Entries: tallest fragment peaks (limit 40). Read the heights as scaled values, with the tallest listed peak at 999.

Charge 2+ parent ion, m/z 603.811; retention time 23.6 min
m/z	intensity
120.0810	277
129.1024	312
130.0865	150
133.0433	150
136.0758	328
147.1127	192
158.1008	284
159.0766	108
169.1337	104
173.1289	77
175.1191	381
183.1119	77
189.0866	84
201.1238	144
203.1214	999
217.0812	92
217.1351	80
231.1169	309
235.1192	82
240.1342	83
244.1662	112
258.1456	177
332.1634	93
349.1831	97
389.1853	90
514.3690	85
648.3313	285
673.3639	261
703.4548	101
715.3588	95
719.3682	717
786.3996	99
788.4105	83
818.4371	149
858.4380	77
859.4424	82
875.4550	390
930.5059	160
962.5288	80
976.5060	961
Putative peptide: MVTGVAS[Formyl]ALSSR - 80%
Peak labels:
- 159.0766: int. TG
- 173.1289: int. VT-CO
- 175.1191: y1
- 183.1119: int. VT-H2O
- 201.1238: int. VT
- 203.1214: a2
- 231.1169: b2
- 240.1342: int. VTG-H2O
- 258.1456: int. VTG
- 332.1634: b3
- 349.1831: y3
- 389.1853: b4
- 648.3313: y6
- 719.3682: y7
- 818.4371: y8
- 858.4380: b9
- 859.4424: b9 isotope
- 875.4550: y9
- 976.5060: y10

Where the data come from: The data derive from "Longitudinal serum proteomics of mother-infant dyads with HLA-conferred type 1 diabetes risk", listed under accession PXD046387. Sample from Homo sapiens. Recorded for this sample: material: cord blood serum; clinical group: HLA-conferred type 1 diabetes risk; time: birth. The protease here was trypsin. Tandem mass spectra were obtained on Q Exactive HF by means of HCD fragmentation.